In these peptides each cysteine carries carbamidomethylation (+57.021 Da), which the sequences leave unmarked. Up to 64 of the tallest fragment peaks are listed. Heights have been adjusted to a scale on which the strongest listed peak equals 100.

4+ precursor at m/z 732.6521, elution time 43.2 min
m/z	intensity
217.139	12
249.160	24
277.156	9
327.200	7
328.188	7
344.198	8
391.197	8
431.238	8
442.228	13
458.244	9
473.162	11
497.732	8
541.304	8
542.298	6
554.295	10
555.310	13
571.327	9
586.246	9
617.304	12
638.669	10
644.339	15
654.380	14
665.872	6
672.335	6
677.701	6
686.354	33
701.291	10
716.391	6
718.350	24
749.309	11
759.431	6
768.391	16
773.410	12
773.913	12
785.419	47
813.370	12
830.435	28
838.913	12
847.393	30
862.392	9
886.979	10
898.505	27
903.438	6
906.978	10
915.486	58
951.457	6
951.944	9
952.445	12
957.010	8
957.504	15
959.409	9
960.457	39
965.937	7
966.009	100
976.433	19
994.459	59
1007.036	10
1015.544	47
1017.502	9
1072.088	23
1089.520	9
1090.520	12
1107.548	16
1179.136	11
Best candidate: MLVNIDVLVTGLNNTLDKNTQENLKK
P(correct): 99%
Modified residues: none; Monoisotopic mass: 2926.5798 Da; Precursor mass error: -0.2 ppm; Share of listed intensity explained: 55%; Observed mass: 2926.579 Da
Peak assignments: 217.139 -> a2 | 327.200 -> internal LVN | 328.188 -> internal IDV | 344.198 -> b3 | 442.228 -> internal VNID | 458.244 -> b4 | 554.295 -> b5-NH3 | 571.327 -> b5 | 644.339 -> y17 3+ | 665.872 -> y11 2+ | 686.354 -> b6 | 716.391 -> y12 2+ | 759.431 -> y6 | 768.391 -> b7-NH3 | 773.410 -> y13 2+ | 773.913 -> y13 2+ isotope | 785.419 -> b7 | 830.435 -> y14 2+ | 886.979 -> y15 2+ | 898.505 -> b8 | 906.978 -> y16-NH3 2+ | 915.486 -> y16 2+ | 957.010 -> y17-H2O 2+ | 957.504 -> y8-NH3 | 966.009 -> y17 2+ | 1007.036 -> y18-NH3 2+ | 1015.544 -> y18 2+ | 1072.088 -> y19 2+ | 1179.136 -> y21 2+
Another precursor seems to contribute: YINENDINLIFETADHFK, 3+, precursor 732.69. Ions: 277.156 -> b2 | 391.197 -> b3 | 431.238 -> y3 | 617.304 -> y5 | 718.350 -> y6 | 749.309 -> b6 | 847.393 -> y7 | 862.392 -> b7 | 976.433 -> b8 | 994.459 -> y8 | 1089.520 -> b9 | 1107.548 -> y9

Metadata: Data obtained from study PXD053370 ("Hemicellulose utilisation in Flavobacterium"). In terms of species, the sample is from Flavobacterium sp. F52. The sample: strain: DSM2064 (UW101); material: whole cells; medium: minimal A medium with glucose. Proteins were proteolysed with trypsin. MS used: Orbitrap Fusion.